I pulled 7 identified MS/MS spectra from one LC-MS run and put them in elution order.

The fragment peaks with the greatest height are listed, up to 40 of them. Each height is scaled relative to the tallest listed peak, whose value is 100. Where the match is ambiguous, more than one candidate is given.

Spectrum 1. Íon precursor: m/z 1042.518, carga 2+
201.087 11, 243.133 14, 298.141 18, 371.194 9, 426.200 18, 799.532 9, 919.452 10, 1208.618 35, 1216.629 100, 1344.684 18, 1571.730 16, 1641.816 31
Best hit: LEAEPAEQPSLTSAQQGTAR
Est. probability: 90%
Alternatives: none
Calculated mass: 2083.0182 Da | Observed mass: 2083.021 Da
Annotated peaks: 919.452 is y9, 1216.629 is y12, 1344.684 is y13, 1641.816 is y16, 243.133 is b2, 201.087 is internal-EA, 298.141 is internal-AEP, 426.200 is internal-PAEQ

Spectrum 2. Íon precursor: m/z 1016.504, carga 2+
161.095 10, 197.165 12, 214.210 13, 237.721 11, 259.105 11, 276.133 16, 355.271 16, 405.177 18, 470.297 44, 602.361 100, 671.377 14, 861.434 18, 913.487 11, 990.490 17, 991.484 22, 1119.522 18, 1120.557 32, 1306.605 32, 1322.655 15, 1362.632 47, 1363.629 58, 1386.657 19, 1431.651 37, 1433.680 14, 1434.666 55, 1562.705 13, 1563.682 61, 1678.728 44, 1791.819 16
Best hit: KLLDEAGWEEGSDGIREK
Est. probability: 90%
Alternatives: none
Calculated mass: 2030.9909 Da | Observed mass: 2030.993 Da
Annotated peaks: 602.361 is y5, 861.434 is y8, 990.490 is y9, 1119.522 is y10, 1362.632 is y12, 1433.680 is y13, 1562.705 is y14, 355.271 is b3, 470.297 is b4, 913.487 is b8, 1363.629 is y12+i

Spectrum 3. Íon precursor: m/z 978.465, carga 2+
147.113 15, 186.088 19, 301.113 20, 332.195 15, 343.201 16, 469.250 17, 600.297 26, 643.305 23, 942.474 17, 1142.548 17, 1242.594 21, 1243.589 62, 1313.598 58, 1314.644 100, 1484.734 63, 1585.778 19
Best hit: GQDATGIATAEANGVMHNAK
Est. probability: 90%
Alternatives: none
Calculated mass: 1954.9167 Da | Observed mass: 1954.915 Da
Annotated peaks: 147.113 is y1, 332.195 is y3, 469.250 is y4, 600.297 is y5, 1242.594 is y12, 186.088 is b2, 301.113 is b3, 643.305 is b7, 343.201 is internal-ATGI

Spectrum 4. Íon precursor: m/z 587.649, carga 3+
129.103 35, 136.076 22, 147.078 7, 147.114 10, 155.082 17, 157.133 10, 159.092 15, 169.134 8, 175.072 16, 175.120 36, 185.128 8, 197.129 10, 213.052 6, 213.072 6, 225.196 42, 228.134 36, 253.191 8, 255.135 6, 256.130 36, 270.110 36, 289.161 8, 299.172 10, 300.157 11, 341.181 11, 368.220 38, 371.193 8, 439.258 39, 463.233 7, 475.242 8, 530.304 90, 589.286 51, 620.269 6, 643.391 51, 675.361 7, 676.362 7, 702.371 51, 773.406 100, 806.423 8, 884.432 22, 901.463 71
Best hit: (-17.03)-QLEHEKQELLGAVQR
Est. probability: 90%
Alternatives: none
Calculated mass: 1759.9217 Da | Observed mass: 1759.925 Da
Annotated peaks: 175.120 is y1, 530.304 is y5, 643.391 is y6, 620.269 is b5, 197.129 is a2

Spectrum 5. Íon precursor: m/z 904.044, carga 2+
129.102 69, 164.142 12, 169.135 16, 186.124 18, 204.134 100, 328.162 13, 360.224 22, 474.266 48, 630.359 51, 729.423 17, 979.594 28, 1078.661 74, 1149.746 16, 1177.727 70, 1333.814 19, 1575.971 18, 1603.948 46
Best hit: LTERPAVVLVVGVNGVGK
Est. probability: 90%
Alternatives: none
Calculated mass: 1806.0727 Da | Observed mass: 1806.073 Da
Annotated peaks: 204.134 is y2, 360.224 is y4, 474.266 is y5, 630.359 is y7, 729.423 is y8, 979.594 is b9, 1078.661 is b10, 1177.727 is b11, 1333.814 is b13, 1603.948 is b16, 129.102 is y1-H2O, 186.124 is y2-H2O, 328.162 is internal-GVNG

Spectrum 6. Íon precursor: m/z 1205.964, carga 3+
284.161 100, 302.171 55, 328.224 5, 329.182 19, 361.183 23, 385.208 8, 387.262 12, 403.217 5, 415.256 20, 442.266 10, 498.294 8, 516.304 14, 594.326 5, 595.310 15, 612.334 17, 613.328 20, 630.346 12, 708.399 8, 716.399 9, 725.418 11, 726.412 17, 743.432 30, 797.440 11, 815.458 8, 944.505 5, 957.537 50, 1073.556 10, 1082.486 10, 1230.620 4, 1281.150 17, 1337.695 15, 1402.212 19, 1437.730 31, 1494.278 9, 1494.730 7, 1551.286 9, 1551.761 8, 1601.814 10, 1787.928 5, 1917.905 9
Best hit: STLITNIAELTTNVATADDRTGTLADAAVLIEGER
Est. probability: 90%
Alternatives: none
Calculated mass: 3614.8639 Da | Observed mass: 3614.870 Da
Annotated peaks: 361.183 is y3, 716.399 is y6, 815.458 is y7, 957.537 is y9, 302.171 is b3, 415.256 is b4, 516.304 is b5, 630.346 is b6, 743.432 is b7, 284.161 is b3-H2O, 498.294 is b5-H2O, 612.334 is b6-H2O, 725.418 is b7-H2O, 726.412 is b7-NH3, 797.440 is b8-NH3, 387.262 is a4, 328.224 is internal-TLI, 329.182 is internal-ITN, 442.266 is internal-LITN

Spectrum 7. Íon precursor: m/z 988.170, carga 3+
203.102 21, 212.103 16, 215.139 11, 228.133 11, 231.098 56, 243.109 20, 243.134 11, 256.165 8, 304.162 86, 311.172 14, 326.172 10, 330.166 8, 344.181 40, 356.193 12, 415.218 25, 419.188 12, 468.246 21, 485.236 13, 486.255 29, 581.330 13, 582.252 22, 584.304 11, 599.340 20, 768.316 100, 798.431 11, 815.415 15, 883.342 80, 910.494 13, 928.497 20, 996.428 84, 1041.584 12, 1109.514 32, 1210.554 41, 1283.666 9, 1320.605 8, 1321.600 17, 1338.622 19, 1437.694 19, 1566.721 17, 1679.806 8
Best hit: TELAALTDLINQLEVQTLLDGEYDER
Est. probability: 99%
Alternatives: none
Calculated mass: 2961.4819 Da | Observed mass: 2961.488 Da
Annotated peaks: 304.162 is y2, 419.188 is y3, 582.252 is y4, 768.316 is y6, 883.342 is y7, 996.428 is y8, 1109.514 is y9, 1210.554 is y10, 1338.622 is y11, 1437.694 is y12, 1566.721 is y13, 1679.806 is y14, 231.098 is b2, 344.181 is b3, 415.218 is b4, 486.255 is b5, 599.340 is b6, 815.415 is b8, 928.497 is b9, 1041.584 is b10, 1320.605 is y11-H2O, 1321.600 is y11-NH3, 326.172 is b3-H2O, 468.246 is b5-H2O, 581.330 is b6-H2O, 910.494 is b9-H2O, 203.102 is a2, 215.139 is internal-LT, 228.133 is internal-IN, 243.109 is internal-NQ, 243.134 is internal-EL, 256.165 is internal-LAA, 330.166 is internal-LTD, 356.193 is internal-INQ, 485.236 is internal-NQLE

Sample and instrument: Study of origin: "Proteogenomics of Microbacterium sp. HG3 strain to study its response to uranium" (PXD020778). The sample was sourced from Microbacterium sp. The sample: strain: HG3. Proteolysis: trypsin. Instrument = Q Exactive HF.